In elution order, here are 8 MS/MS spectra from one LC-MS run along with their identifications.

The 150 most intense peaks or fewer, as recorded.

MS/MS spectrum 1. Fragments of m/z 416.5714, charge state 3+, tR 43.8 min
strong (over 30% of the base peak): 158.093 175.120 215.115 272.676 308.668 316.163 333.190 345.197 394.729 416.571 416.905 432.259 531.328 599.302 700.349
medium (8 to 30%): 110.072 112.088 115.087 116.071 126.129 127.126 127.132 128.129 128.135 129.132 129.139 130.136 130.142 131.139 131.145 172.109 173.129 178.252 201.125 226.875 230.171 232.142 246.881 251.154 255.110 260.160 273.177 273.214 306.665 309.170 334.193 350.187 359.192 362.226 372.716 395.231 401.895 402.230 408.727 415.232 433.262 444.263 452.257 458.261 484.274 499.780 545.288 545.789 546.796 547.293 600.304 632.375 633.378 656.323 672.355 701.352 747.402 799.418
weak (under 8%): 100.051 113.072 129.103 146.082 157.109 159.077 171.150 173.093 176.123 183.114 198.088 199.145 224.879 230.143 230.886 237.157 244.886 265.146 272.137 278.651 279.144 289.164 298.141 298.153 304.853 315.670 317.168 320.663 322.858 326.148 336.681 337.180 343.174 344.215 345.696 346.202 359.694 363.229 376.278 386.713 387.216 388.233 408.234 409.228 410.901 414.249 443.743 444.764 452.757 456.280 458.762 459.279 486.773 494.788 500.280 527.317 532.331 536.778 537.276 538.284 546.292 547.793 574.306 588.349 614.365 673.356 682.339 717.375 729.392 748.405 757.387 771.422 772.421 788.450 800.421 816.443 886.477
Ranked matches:
* (+229.16)-DRDTVVTGR (firm)
Modifications: a TMT 6/10/11-plex tag on the N-terminus
Formula: C48[13C]4H91N16[15N]O18
Backbone bonds with an ion: 8 of 8
Peak annotations:
| m/z | ion |
|---|---|
| 175.120 | y1 |
| 232.142 | y2 |
| 333.190 | y3 |
| 432.259 | y4 |
| 531.328 | y5 |
| 632.375 | y6 |
| 747.402 | y7 |
| 452.257 | y8(2+) |
| 345.197 | b1 |
| 251.154 | b2(2+) |
| 308.668 | b3(2+) |
| 717.375 | b4 |
| 359.192 | b4(2+) |
| 816.443 | b5 |
| 408.727 | b5(2+) |
| 458.261 | b6(2+) |
| 157.109 | y1-H2O |
| 158.093 | y1-NH3 |
| 215.115 | y2-NH3 |
| 316.163 | y3-NH3 |
| 414.249 | y4-H2O |
| 614.365 | y6-H2O |
| 729.392 | y7-H2O |
| 886.477 | y8-NH3 |
| 443.743 | y8-NH3(2+) |
| 484.274 | b2-NH3 |
| 599.302 | b3-NH3 |
| 700.349 | b4-NH3 |
| 350.187 | b4-H2O(2+) |
| 799.418 | b5-NH3 |
| 499.780 | b7-H2O(2+) |
| 788.450 | a5 |
| 416.571 | p(3+) |
| 159.077 | int TG |
| 171.150 | int VV-CO |
| 173.129 | int TV-CO |
| 183.114 | int TV-H2O |
| 199.145 | int VV |
| 201.125 | int TV |
| 272.137 | int RD |
| 112.088 | imm R-NH3 |
| 230.171 | intact tag |
| 126.129 | reporter |
| 127.126 | reporter |
| 127.132 | reporter |
| 128.129 | reporter |
| 128.135 | reporter |
| 129.132 | reporter |
| 129.139 | reporter |
| 130.136 | reporter |
| 130.142 | reporter |
| 131.139 | reporter |
| 131.145 | reporter |
| 176.123 | y1+i |
| 309.170 | b3(2+)+i |
| 317.168 | y3-NH3+i |
| 334.193 | y3+i |
| 346.202 | b1+i |
| 359.694 | b4(2+)+i |
| 409.228 | b5(2+)+i |
| 416.905 | p(3+)+i |
| 433.262 | y4+i |
| 452.757 | y8(2+)+i |
| 458.762 | b6(2+)+i |
| 500.280 | b7-H2O(2+)+i |
| 532.331 | y5+i |
| 600.304 | b3-NH3+i |
| 633.378 | y6+i |
| 701.352 | b4-NH3+i |
| 748.405 | y7+i |
| 800.421 | b5-NH3+i |

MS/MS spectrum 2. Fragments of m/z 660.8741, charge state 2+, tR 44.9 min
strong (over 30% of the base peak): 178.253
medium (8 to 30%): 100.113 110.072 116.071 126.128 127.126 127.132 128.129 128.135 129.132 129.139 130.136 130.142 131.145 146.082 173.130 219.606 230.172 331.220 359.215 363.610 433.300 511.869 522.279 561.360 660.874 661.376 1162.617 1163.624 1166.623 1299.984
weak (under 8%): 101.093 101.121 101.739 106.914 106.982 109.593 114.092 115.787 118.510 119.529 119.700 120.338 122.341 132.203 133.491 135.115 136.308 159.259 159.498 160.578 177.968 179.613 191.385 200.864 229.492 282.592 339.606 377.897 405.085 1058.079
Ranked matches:
* (+229.16)-EYTHQGK(+229.16) (good)
Modifications: a TMT 6/10/11-plex tag on the N-terminus and a TMT 6/10/11-plex tag on K7
Formula: C53[13C]8H95N13[15N]2O17
Backbone bonds with an ion: 4 of 6
Peak annotations:
| m/z | ion |
|---|---|
| 433.300 | y2 |
| 561.360 | y3 |
| 359.215 | b1 |
| 522.279 | b2 |
| 331.220 | a1 |
| 110.072 | imm H |
| 230.172 | intact tag |
| 126.128 | reporter |
| 127.126 | reporter |
| 127.132 | reporter |
| 128.129 | reporter |
| 128.135 | reporter |
| 129.132 | reporter |
| 129.139 | reporter |
| 130.136 | reporter |
| 130.142 | reporter |
| 131.145 | reporter |

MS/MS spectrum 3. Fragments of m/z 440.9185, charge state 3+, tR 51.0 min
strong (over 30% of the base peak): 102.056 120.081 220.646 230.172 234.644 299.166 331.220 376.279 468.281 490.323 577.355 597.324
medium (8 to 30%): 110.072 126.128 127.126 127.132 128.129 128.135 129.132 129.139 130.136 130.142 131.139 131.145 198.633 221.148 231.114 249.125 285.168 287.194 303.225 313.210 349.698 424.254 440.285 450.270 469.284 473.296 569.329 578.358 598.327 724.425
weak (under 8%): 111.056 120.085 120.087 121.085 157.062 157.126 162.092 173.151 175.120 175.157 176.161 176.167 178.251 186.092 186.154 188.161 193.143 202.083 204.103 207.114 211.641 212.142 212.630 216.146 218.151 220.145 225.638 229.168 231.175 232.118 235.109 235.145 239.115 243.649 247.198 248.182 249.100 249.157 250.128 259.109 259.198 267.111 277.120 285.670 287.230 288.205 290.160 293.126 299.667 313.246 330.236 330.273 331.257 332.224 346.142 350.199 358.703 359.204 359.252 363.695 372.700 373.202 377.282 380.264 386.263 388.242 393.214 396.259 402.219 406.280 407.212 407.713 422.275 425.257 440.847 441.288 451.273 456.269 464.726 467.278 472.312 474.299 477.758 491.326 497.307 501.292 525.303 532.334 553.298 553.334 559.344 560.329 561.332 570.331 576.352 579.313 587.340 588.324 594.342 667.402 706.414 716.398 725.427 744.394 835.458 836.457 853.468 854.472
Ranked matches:
* (+229.16)-THEFSNK(+229.16) (firm)
Modifications: a TMT 6/10/11-plex tag on the N-terminus and a TMT 6/10/11-plex tag on K7
Formula: C53[13C]8H95N13[15N]2O17
Backbone bonds with an ion: 6 of 6
Peak annotations:
| m/z | ion |
|---|---|
| 376.279 | y1 |
| 490.323 | y2 |
| 577.355 | y3 |
| 724.425 | y4 |
| 853.468 | y5 |
| 331.220 | b1 |
| 468.281 | b2 |
| 234.644 | b2(2+) |
| 597.324 | b3 |
| 299.166 | b3(2+) |
| 744.394 | b4 |
| 372.700 | b4(2+) |
| 359.252 | y1-NH3 |
| 472.312 | y2-H2O |
| 473.296 | y2-NH3 |
| 559.344 | y3-H2O |
| 560.329 | y3-NH3 |
| 706.414 | y4-H2O |
| 835.458 | y5-H2O |
| 450.270 | b2-H2O |
| 225.638 | b2-H2O(2+) |
| 579.313 | b3-H2O |
| 290.160 | b3-H2O(2+) |
| 363.695 | b4-H2O(2+) |
| 407.212 | b5-H2O(2+) |
| 464.726 | b6-NH3(2+) |
| 303.225 | a1 |
| 569.329 | a3 |
| 716.398 | a4 |
| 202.083 | int SN |
| 207.114 | int FS-CO |
| 235.109 | int FS |
| 239.115 | int HE-CO |
| 249.100 | int HE-H2O |
| 249.125 | int EF-CO |
| 259.109 | int EF-H2O |
| 267.111 | int HE |
| 277.120 | int EF |
| 102.056 | imm E |
| 110.072 | imm H |
| 120.081 | imm F |
| 230.172 | intact tag |
| 126.128 | reporter |
| 127.126 | reporter |
| 127.132 | reporter |
| 128.129 | reporter |
| 128.135 | reporter |
| 129.132 | reporter |
| 129.139 | reporter |
| 130.136 | reporter |
| 130.142 | reporter |
| 131.139 | reporter |
| 131.145 | reporter |
| 121.085 | imm F+i |
| 231.175 | intact tag+i |
| 235.145 | b2(2+)+i |
| 250.128 | int EF-CO+i |
| 299.667 | b3(2+)+i |
| 332.224 | b1+i |
| 373.202 | b4(2+)+i |
| 377.282 | y1+i |
| 407.713 | b5-H2O(2+)+i |
| 451.273 | b2-H2O+i |
| 469.284 | b2+i |
| 474.299 | y2-NH3+i |
| 491.326 | y2+i |
| 561.332 | y3-NH3+i |
| 570.331 | a3+i |
| 578.358 | y3+i |
| 598.327 | b3+i |
| 725.427 | y4+i |
| 836.457 | y5-H2O+i |
| 854.472 | y5+i |

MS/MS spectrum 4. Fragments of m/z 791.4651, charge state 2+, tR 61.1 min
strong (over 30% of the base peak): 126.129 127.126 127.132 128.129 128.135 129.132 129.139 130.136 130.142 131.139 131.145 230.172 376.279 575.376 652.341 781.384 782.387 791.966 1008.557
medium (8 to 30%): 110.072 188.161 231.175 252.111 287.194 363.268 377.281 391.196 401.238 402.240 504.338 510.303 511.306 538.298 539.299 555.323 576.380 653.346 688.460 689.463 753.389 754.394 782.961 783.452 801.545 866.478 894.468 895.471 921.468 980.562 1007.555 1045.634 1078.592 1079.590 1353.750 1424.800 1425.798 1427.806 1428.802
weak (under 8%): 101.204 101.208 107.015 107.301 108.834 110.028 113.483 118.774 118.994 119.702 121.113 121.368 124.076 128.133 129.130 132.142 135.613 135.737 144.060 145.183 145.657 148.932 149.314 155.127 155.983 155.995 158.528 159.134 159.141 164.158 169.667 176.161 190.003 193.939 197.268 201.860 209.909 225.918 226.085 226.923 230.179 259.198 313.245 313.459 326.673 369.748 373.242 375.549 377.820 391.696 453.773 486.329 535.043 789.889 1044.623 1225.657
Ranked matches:
* (+229.16)-GNHNELLAQK(+229.16) (firm)
Modifications: a TMT 6/10/11-plex tag on the N-terminus and a TMT 6/10/11-plex tag on K10
Formula: C63[13C]8H118N18[15N]2O20
Backbone bonds with an ion: 9 of 9
Peak annotations:
| m/z | ion |
|---|---|
| 376.279 | y1 |
| 504.338 | y2 |
| 575.376 | y3 |
| 688.460 | y4 |
| 801.545 | y5 |
| 1044.623 | y7 |
| 287.194 | b1 |
| 401.238 | b2 |
| 538.298 | b3 |
| 652.341 | b4 |
| 781.384 | b5 |
| 391.196 | b5(2+) |
| 894.468 | b6 |
| 1007.555 | b7 |
| 1078.592 | b8 |
| 486.329 | y2-H2O |
| 259.198 | a1 |
| 373.242 | a2 |
| 510.303 | a3 |
| 753.389 | a5 |
| 866.478 | a6 |
| 252.111 | int NH |
| 110.072 | imm H |
| 230.172 | intact tag |
| 126.129 | reporter |
| 127.126 | reporter |
| 127.132 | reporter |
| 128.129 | reporter |
| 128.133 | reporter |
| 128.135 | reporter |
| 129.130 | reporter |
| 129.132 | reporter |
| 129.139 | reporter |
| 130.136 | reporter |
| 130.142 | reporter |
| 131.139 | reporter |
| 131.145 | reporter |
| 132.142 | reporter+i |
| 231.175 | intact tag+i |
| 377.281 | y1+i |
| 391.696 | b5(2+)+i |
| 402.240 | b2+i |
| 511.306 | a3+i |
| 539.299 | b3+i |
| 576.380 | y3+i |
| 653.346 | b4+i |
| 689.463 | y4+i |
| 754.394 | a5+i |
| 782.387 | b5+i |
| 1079.590 | b8+i |

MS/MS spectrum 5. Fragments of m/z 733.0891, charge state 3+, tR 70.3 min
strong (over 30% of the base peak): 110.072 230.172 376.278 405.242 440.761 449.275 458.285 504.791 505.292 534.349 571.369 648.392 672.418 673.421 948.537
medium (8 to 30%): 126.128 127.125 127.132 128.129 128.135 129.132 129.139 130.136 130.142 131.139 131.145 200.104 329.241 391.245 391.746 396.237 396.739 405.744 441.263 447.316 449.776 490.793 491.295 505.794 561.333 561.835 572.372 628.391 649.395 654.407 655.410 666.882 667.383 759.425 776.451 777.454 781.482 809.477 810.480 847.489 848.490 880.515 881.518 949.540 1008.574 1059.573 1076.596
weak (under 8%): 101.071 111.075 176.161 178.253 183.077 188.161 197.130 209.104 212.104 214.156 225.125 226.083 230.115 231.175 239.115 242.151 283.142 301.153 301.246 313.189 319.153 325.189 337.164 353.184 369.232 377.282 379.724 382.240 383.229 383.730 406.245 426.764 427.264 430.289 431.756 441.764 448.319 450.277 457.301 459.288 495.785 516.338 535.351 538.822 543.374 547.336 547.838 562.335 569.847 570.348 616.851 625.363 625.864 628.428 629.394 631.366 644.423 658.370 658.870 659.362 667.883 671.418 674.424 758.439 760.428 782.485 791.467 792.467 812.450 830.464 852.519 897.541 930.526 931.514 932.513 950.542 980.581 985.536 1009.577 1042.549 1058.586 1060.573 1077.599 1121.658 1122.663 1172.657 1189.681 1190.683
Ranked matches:
* (+229.16)-VEITHAQLQTAQNSAK(+229.16) (firm)
Modifications: a TMT 6/10/11-plex tag on the N-terminus and a TMT 6/10/11-plex tag on K16
Formula: C89[13C]8H163N25[15N]2O30
Backbone bonds with an ion: 15 of 15
Peak annotations:
| m/z | ion |
|---|---|
| 376.278 | y1 |
| 447.316 | y2 |
| 534.349 | y3 |
| 648.392 | y4 |
| 776.451 | y5 |
| 847.489 | y6 |
| 948.537 | y7 |
| 1076.596 | y8 |
| 1189.681 | y9 |
| 329.241 | b1 |
| 458.285 | b2 |
| 571.369 | b3 |
| 672.418 | b4 |
| 809.477 | b5 |
| 405.242 | b5(2+) |
| 880.515 | b6 |
| 440.761 | b6(2+) |
| 1008.574 | b7 |
| 504.791 | b7(2+) |
| 1121.658 | b8 |
| 561.333 | b8(2+) |
| 625.363 | b9(2+) |
| 516.338 | y3-H2O |
| 631.366 | y4-NH3 |
| 758.439 | y5-H2O |
| 759.425 | y5-NH3 |
| 379.724 | y5-H2O(2+) |
| 830.464 | y6-NH3 |
| 930.526 | y7-H2O |
| 931.514 | y7-NH3 |
| 1058.586 | y8-H2O |
| 1059.573 | y8-NH3 |
| 1172.657 | y9-NH3 |
| 654.407 | b4-H2O |
| 791.467 | b5-H2O |
| 396.237 | b5-H2O(2+) |
| 431.756 | b6-H2O(2+) |
| 495.785 | b7-H2O(2+) |
| 616.851 | b9-NH3(2+) |
| 666.882 | b10-H2O(2+) |
| 301.246 | a1 |
| 430.289 | a2 |
| 543.374 | a3 |
| 644.423 | a4 |
| 781.482 | a5 |
| 852.519 | a6 |
| 980.581 | a7 |
| 200.104 | int AQ |
| 209.104 | int HA |
| 212.104 | int QT-H2O |
| 214.156 | int QL-CO |
| 230.115 | int QT |
| 239.115 | int TH |
| 242.151 | int QL |
| 283.142 | int QTA-H2O |
| 301.153 | int QTA |
| 313.189 | int AQL |
| 337.164 | int HAQ |
| 101.071 | imm Q |
| 110.072 | imm H |
| 230.172 | intact tag |
| 126.128 | reporter |
| 127.125 | reporter |
| 127.132 | reporter |
| 128.129 | reporter |
| 128.135 | reporter |
| 129.132 | reporter |
| 129.139 | reporter |
| 130.136 | reporter |
| 130.142 | reporter |
| 131.139 | reporter |
| 131.145 | reporter |
| 111.075 | imm H+i |
| 231.175 | intact tag+i |
| 377.282 | y1+i |
| 396.739 | b5-H2O(2+)+i |
| 405.744 | b5(2+)+i |
| 406.245 | b5(2+)+2i |
| 441.263 | b6(2+)+i |
| 441.764 | b6(2+)+2i |
| 448.319 | y2+i |
| 459.288 | b2+i |
| 505.292 | b7(2+)+i |
| 505.794 | b7(2+)+2i |
| 535.351 | y3+i |
| 561.835 | b8(2+)+i |
| 562.335 | b8(2+)+2i |
| 572.372 | b3+i |
| 625.864 | b9(2+)+i |
| 649.395 | y4+i |
| 655.410 | b4-H2O+i |
| 667.383 | b10-H2O(2+)+i |
| 667.883 | b10-H2O(2+)+2i |
| 673.421 | b4+i |
| 674.424 | b4+2i |
| 760.428 | y5-NH3+i |
| 777.454 | y5+i |
| 782.485 | a5+i |
| 792.467 | b5-H2O+i |
| 810.480 | b5+i |
| 848.490 | y6+i |
| 881.518 | b6+i |
| 932.513 | y7-NH3+i |
| 949.540 | y7+i |
| 950.542 | y7+2i |
| 1009.577 | b7+i |
| 1060.573 | y8-NH3+i |
| 1077.599 | y8+i |
| 1122.663 | b8+i |
| 1190.683 | y9+i |

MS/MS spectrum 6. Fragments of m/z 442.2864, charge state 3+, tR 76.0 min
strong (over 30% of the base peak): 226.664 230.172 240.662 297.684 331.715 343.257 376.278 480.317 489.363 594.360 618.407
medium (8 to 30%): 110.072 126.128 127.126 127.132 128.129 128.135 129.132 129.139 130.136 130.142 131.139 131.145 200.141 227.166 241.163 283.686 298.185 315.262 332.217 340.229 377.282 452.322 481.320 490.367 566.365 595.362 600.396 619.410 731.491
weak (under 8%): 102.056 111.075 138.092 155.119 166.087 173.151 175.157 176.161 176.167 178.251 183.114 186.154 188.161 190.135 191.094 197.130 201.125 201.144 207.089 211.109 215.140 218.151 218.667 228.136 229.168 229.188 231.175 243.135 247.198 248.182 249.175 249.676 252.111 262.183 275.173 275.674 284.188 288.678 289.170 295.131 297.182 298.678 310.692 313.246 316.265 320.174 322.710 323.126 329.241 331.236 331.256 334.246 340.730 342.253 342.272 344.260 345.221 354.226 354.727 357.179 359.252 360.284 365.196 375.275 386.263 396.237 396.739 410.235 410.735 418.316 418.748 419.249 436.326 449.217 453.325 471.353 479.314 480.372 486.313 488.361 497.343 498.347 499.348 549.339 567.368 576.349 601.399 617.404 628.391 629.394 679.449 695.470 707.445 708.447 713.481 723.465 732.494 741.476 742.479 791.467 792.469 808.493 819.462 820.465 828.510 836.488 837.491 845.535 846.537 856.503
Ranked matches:
* (+229.16)-LHNLELK(+229.16) (firm)
Modifications: a TMT 6/10/11-plex tag on the N-terminus and a TMT 6/10/11-plex tag on K7
Formula: C55[13C]8H107N13[15N]2O15
Backbone bonds with an ion: 6 of 6
Peak annotations:
| m/z | ion |
|---|---|
| 376.278 | y1 |
| 489.363 | y2 |
| 618.407 | y3 |
| 731.491 | y4 |
| 845.535 | y5 |
| 343.257 | b1 |
| 480.317 | b2 |
| 240.662 | b2(2+) |
| 594.360 | b3 |
| 297.684 | b3(2+) |
| 707.445 | b4 |
| 354.226 | b4(2+) |
| 836.488 | b5 |
| 418.748 | b5(2+) |
| 359.252 | y1-NH3 |
| 471.353 | y2-H2O |
| 600.396 | y3-H2O |
| 713.481 | y4-H2O |
| 828.510 | y5-NH3 |
| 576.349 | b3-H2O |
| 288.678 | b3-H2O(2+) |
| 289.170 | b3-NH3(2+) |
| 345.221 | b4-H2O(2+) |
| 819.462 | b5-NH3 |
| 410.235 | b5-NH3(2+) |
| 315.262 | a1 |
| 452.322 | a2 |
| 566.365 | a3 |
| 679.449 | a4 |
| 808.493 | a5 |
| 200.141 | int NL-CO |
| 215.140 | int LE-CO |
| 228.136 | int NL |
| 243.135 | int LE |
| 252.111 | int HN |
| 357.179 | int NLE |
| 365.196 | int HNL |
| 102.056 | imm E |
| 110.072 | imm H |
| 230.172 | intact tag |
| 126.128 | reporter |
| 127.126 | reporter |
| 127.132 | reporter |
| 128.129 | reporter |
| 128.135 | reporter |
| 129.132 | reporter |
| 129.139 | reporter |
| 130.136 | reporter |
| 130.142 | reporter |
| 131.139 | reporter |
| 131.145 | reporter |
| 111.075 | imm H+i |
| 201.144 | int NL-CO+i |
| 231.175 | intact tag+i |
| 241.163 | b2(2+)+i |
| 298.185 | b3(2+)+i |
| 316.265 | a1+i |
| 344.260 | b1+i |
| 354.727 | b4(2+)+i |
| 377.282 | y1+i |
| 410.735 | b5-NH3(2+)+i |
| 419.249 | b5(2+)+i |
| 453.325 | a2+i |
| 481.320 | b2+i |
| 490.367 | y2+i |
| 567.368 | a3+i |
| 595.362 | b3+i |
| 601.399 | y3-H2O+i |
| 619.410 | y3+i |
| 708.447 | b4+i |
| 732.494 | y4+i |
| 820.465 | b5-NH3+i |
| 837.491 | b5+i |
| 846.537 | y5+i |

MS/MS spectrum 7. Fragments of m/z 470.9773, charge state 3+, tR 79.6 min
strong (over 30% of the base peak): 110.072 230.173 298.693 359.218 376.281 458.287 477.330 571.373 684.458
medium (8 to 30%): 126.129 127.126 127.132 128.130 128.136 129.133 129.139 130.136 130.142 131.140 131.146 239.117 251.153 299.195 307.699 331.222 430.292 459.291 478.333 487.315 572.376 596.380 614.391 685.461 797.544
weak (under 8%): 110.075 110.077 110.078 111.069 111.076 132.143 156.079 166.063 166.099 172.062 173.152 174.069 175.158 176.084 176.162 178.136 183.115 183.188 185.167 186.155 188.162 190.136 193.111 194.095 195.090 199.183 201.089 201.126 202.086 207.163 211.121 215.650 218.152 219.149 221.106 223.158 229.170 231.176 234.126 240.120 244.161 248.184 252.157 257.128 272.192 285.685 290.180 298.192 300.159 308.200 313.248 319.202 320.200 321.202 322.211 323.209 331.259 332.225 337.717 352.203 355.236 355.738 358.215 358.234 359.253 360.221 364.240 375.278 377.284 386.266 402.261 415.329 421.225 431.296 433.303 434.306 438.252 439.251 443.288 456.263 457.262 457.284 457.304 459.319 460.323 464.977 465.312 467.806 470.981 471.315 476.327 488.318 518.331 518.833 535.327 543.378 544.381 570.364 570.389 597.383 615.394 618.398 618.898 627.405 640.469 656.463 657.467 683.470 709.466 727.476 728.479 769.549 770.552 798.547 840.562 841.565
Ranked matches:
* (+229.16)-EVILLHTK(+229.16) (firm)
Modifications: a TMT 6/10/11-plex tag on the N-terminus and a TMT 6/10/11-plex tag on K8
Formula: C60[13C]8H117N13[15N]2O16
Backbone bonds with an ion: 7 of 7
Peak annotations:
| m/z | ion |
|---|---|
| 376.281 | y1 |
| 477.330 | y2 |
| 614.391 | y3 |
| 307.699 | y3(2+) |
| 727.476 | y4 |
| 364.240 | y4(2+) |
| 840.562 | y5 |
| 359.218 | b1 |
| 458.287 | b2 |
| 571.373 | b3 |
| 684.458 | b4 |
| 797.544 | b5 |
| 467.806 | b6(2+) |
| 518.331 | b7(2+) |
| 359.253 | y1-NH3 |
| 459.319 | y2-H2O |
| 596.380 | y3-H2O |
| 298.693 | y3-H2O(2+) |
| 709.466 | y4-H2O |
| 355.236 | y4-H2O(2+) |
| 331.222 | a1 |
| 430.292 | a2 |
| 543.378 | a3 |
| 656.463 | a4 |
| 769.549 | a5 |
| 464.977 | p-H2O(3+) |
| 470.981 | p(3+) |
| 211.121 | int HT-CO |
| 221.106 | int HT-H2O |
| 223.158 | int LH-CO |
| 239.117 | int HT |
| 251.153 | int LH |
| 352.203 | int LHT |
| 110.072 | imm H |
| 230.173 | intact tag |
| 126.129 | reporter |
| 127.126 | reporter |
| 127.132 | reporter |
| 128.130 | reporter |
| 128.136 | reporter |
| 129.133 | reporter |
| 129.139 | reporter |
| 130.136 | reporter |
| 130.142 | reporter |
| 131.140 | reporter |
| 131.146 | reporter |
| 132.143 | reporter+i |
| 231.176 | intact tag+i |
| 240.120 | int HT+i |
| 252.157 | int LH+i |
| 299.195 | y3-H2O(2+)+i |
| 308.200 | y3(2+)+i |
| 332.225 | a1+i |
| 355.738 | y4-H2O(2+)+i |
| 360.221 | b1+i |
| 377.284 | y1+i |
| 431.296 | a2+i |
| 459.291 | b2+i |
| 460.323 | y2-H2O+i |
| 465.312 | p-H2O(3+)+i |
| 471.315 | p(3+)+i |
| 478.333 | y2+i |
| 518.833 | b7(2+)+i |
| 544.381 | a3+i |
| 572.376 | b3+i |
| 597.383 | y3-H2O+i |
| 615.394 | y3+i |
| 657.467 | a4+i |
| 685.461 | b4+i |
| 728.479 | y4+i |
| 770.552 | a5+i |
| 798.547 | b5+i |
| 841.565 | y5+i |

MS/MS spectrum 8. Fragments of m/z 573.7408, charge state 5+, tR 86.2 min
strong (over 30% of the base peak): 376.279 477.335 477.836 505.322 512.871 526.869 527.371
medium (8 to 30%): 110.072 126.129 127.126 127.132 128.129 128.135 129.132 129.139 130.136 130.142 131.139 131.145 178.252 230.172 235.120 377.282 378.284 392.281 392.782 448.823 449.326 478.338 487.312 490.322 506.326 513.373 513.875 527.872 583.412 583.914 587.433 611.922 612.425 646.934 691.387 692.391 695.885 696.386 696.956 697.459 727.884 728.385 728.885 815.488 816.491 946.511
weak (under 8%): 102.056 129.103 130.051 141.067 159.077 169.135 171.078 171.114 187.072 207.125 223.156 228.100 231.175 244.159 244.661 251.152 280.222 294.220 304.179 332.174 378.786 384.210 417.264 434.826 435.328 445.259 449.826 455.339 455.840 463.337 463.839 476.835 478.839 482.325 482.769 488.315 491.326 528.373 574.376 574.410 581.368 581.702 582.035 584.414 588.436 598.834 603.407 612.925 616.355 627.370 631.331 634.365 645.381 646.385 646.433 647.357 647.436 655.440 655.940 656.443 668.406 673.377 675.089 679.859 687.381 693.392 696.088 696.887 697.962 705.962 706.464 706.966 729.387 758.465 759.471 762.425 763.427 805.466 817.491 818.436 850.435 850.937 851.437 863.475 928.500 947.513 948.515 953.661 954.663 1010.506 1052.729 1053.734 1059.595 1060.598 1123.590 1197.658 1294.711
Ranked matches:
* (+229.16)-K(+229.16)PVLGVIGSTPPHLM(+15.99)TAGEEK(+229.16) (firm)
Modifications: a TMT 6/10/11-plex tag on the N-terminus, a TMT 6/10/11-plex tag on K1, oxidation on M15 and a TMT 6/10/11-plex tag on K21
Formula: C120[13C]12H221N28[15N]3O36S
Backbone bonds with an ion: 17 of 20
Peak annotations:
| m/z | ion |
|---|---|
| 376.279 | y1 |
| 505.322 | y2 |
| 634.365 | y3 |
| 691.387 | y4 |
| 762.425 | y5 |
| 863.475 | y6 |
| 1010.506 | y7 |
| 1123.590 | y8 |
| 727.884 | y11(2+) |
| 850.435 | y14(2+) |
| 587.433 | b1 |
| 294.220 | b1(2+) |
| 392.281 | b3(2+) |
| 448.823 | b4(2+) |
| 953.661 | b5 |
| 477.335 | b5(2+) |
| 1052.729 | b6 |
| 526.869 | b6(2+) |
| 583.412 | b7(2+) |
| 611.922 | b8(2+) |
| 655.440 | b9(2+) |
| 705.962 | b10(2+) |
| 581.368 | b13(3+) |
| 487.312 | y2-H2O |
| 244.159 | y2-H2O(2+) |
| 616.355 | y3-H2O |
| 673.377 | y4-H2O |
| 946.511 | y7-CH4SO |
| 1059.595 | y8-CH4SO |
| 695.885 | y11-CH4SO(2+) |
| 818.436 | y14-CH4SO(2+) |
| 603.407 | b8-NH3(2+) |
| 646.433 | b9-H2O(2+) |
| 696.956 | b10-H2O(2+) |
| 159.077 | int GE-CO |
| 171.114 | int LG |
| 187.072 | int GE |
| 207.125 | int PH-CO |
| 223.156 | int HL-CO |
| 235.120 | int PH |
| 251.152 | int HL |
| 332.174 | int PPH |
| 445.259 | int PPHL |
| 102.056 | imm E |
| 110.072 | imm H |
| 230.172 | intact tag |
| 126.129 | reporter |
| 127.126 | reporter |
| 127.132 | reporter |
| 128.129 | reporter |
| 128.135 | reporter |
| 129.132 | reporter |
| 129.139 | reporter |
| 130.136 | reporter |
| 130.142 | reporter |
| 131.139 | reporter |
| 131.145 | reporter |
| 231.175 | intact tag+i |
| 244.661 | y2-H2O(2+)+i |
| 377.282 | y1+i |
| 392.782 | b3(2+)+i |
| 449.326 | b4(2+)+i |
| 449.826 | b4(2+)+2i |
| 477.836 | b5(2+)+i |
| 478.338 | b5(2+)+2i |
| 478.839 | b5(2+)+3i |
| 488.315 | y2-H2O+i |
| 506.326 | y2+i |
| 527.371 | b6(2+)+i |
| 527.872 | b6(2+)+2i |
| 528.373 | b6(2+)+3i |
| 581.702 | b13(3+)+i |
| 582.035 | b13(3+)+2i |
| 583.914 | b7(2+)+i |
| 584.414 | b7(2+)+2i |
| 588.436 | b1+i |
| 612.425 | b8(2+)+i |
| 612.925 | b8(2+)+2i |
| 646.934 | b9-H2O(2+)+i |
| 647.436 | b9-H2O(2+)+2i |
| 655.940 | b9(2+)+i |
| 656.443 | b9(2+)+2i |
| 692.391 | y4+i |
| 693.392 | y4+2i |
| 696.386 | y11-CH4SO(2+)+i |
| 696.887 | y11-CH4SO(2+)+2i |
| 697.459 | b10-H2O(2+)+i |
| 697.962 | b10-H2O(2+)+2i |
| 706.464 | b10(2+)+i |
| 706.966 | b10(2+)+2i |
| 728.385 | y11(2+)+i |
| 728.885 | y11(2+)+2i |
| 729.387 | y11(2+)+3i |
| 763.427 | y5+i |
| 850.937 | y14(2+)+i |
| 851.437 | y14(2+)+2i |
| 947.513 | y7-CH4SO+i |
| 948.515 | y7-CH4SO+2i |
| 954.663 | b5+i |
| 1053.734 | b6+i |
| 1060.598 | y8-CH4SO+i |

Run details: Biological source: Desulfitobacterium hafniense DCB-2. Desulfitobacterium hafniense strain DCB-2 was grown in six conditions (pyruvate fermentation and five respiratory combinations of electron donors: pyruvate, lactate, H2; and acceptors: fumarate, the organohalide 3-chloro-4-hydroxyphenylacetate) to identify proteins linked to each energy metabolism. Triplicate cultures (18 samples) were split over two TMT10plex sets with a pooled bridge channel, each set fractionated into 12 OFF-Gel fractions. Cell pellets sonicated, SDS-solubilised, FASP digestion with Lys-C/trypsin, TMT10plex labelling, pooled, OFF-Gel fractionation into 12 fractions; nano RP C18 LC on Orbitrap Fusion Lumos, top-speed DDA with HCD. Digestion enzyme: trypsin. Run on Orbitrap Fusion Lumos, fragmented with HCD.